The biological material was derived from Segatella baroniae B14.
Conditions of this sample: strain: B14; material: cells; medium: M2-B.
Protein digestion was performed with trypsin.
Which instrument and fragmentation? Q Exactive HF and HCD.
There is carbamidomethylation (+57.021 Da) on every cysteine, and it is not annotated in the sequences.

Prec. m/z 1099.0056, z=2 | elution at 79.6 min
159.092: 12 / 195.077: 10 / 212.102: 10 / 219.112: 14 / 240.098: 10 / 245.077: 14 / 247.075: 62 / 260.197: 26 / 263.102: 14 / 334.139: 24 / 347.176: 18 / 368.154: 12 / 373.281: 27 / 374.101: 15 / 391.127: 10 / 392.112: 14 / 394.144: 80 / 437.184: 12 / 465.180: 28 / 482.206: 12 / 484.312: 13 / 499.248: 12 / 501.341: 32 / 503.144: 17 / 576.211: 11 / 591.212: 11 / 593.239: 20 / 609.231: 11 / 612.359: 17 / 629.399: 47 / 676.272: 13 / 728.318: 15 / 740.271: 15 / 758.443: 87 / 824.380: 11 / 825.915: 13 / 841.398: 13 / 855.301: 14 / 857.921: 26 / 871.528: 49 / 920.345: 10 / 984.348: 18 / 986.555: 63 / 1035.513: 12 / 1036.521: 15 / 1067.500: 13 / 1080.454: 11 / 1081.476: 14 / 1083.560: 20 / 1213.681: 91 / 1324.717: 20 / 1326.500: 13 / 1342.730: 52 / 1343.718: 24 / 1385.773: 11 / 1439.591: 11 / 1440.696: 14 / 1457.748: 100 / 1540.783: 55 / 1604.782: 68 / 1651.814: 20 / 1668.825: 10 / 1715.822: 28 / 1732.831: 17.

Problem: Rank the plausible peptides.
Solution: MDFAQM[+15.9949]DELNDIEQQLIK (confidence 99%)

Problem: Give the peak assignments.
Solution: 219.112 internal-FA, 245.077 internal-DE, 247.075 b2, 260.197 y2, 263.102 internal-DF, 334.139 internal-DFA, 373.281 y3, 374.101 internal-M[+15.9949]DE-H2O, 391.127 internal-QM[+15.9949]D, 392.112 internal-M[+15.9949]DE, 394.144 b3, 437.184 a4, 465.180 b4, 484.312 y4-NH3, 499.248 internal-IEQQ, 501.341 y4, 576.211 b5-NH3, 593.239 b5, 629.399 y5, 676.272 b6-CH4SO, 740.271 b6, 758.443 y6, 855.301 b7, 857.921 y14-H2O²⁺, 871.528 y7, 920.345 b8-CH4SO, 984.348 b8, 986.555 y8, 1083.560 y9-NH3, 1213.681 y10, 1324.717 y11-H2O, 1326.500 b11, 1342.730 y11, 1439.591 b12, 1457.748 y12, 1540.783 y13-CH4SO, 1604.782 y13, 1715.822 y14-NH3, 1732.831 y14

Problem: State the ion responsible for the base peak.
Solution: m/z 1457.748 represents y12, namely the last 12 residues (DELNDIEQQLIK), charge 1+.